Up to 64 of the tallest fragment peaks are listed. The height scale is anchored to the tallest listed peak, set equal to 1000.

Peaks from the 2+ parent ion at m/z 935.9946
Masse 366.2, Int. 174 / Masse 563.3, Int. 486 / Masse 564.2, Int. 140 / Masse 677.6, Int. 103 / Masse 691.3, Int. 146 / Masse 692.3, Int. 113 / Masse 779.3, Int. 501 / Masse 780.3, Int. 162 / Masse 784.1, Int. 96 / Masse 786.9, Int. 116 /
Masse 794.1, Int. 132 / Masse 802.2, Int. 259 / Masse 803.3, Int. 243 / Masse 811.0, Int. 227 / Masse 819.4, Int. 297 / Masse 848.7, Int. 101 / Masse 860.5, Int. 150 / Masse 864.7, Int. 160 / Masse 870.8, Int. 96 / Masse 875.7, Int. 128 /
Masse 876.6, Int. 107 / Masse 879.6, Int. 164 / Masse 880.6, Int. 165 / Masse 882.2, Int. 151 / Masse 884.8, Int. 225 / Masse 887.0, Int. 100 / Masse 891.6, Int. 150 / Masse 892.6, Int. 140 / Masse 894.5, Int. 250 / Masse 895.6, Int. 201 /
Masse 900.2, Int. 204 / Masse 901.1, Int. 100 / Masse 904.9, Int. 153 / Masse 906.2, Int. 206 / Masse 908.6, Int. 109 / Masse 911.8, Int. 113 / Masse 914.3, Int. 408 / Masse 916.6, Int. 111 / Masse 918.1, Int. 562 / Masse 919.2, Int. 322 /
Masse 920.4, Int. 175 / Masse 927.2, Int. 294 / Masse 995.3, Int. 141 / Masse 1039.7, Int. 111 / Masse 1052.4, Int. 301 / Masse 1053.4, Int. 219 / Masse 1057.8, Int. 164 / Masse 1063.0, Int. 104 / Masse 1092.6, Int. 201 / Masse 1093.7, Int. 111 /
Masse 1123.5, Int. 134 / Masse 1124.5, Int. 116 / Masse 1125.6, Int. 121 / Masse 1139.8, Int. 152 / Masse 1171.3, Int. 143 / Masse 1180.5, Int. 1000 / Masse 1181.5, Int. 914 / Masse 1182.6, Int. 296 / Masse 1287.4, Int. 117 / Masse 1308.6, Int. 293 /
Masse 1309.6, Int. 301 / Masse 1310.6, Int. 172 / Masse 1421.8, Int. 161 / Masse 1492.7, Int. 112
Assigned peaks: 779.3 -> y6, 894.5 -> y7, 995.3 -> y8, 1052.4 -> y9, 1123.5 -> y10, 1180.5 -> y11, 1308.6 -> y12, 1421.8 -> y13, 1492.7 -> y14, 811.0 -> y15²⁺, 879.6 -> y16²⁺, 563.3 -> b5, 691.3 -> b6, 819.4 -> b8, 1092.6 -> b11, 927.2 -> parent-H2O²⁺, 564.2 -> b5 isotope, 780.3 -> y6 isotope, 1053.4 -> y9 isotope, 1093.7 -> b11 isotope, 1124.5 -> y10 isotope, 1181.5 -> y11 isotope, 1309.6 -> y12 isotope
Putative peptide: LHQALKGAGTDEFTLNR (99%)
Chemical formula: C81H131N25O26
Precursor error: +2.6 ppm
Explained intensity: 49%
Bonds covered: 11 of 16
From protein: Annexin A3 (Anxa3, O35639)
Protein positions: 258-274
Residues whose order the peaks leave open: E12-R17

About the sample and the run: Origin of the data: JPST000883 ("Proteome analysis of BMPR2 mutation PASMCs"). The sample analysed here came from Mus musculus. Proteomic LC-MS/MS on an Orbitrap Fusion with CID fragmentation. Sample conditions: material: pulmonary artery smooth muscle cells; treatment: hypoxia. The proteins had been digested by trypsin. MS used: Orbitrap Fusion ETD. MS2 resolution: low (0.5 m/z tolerance).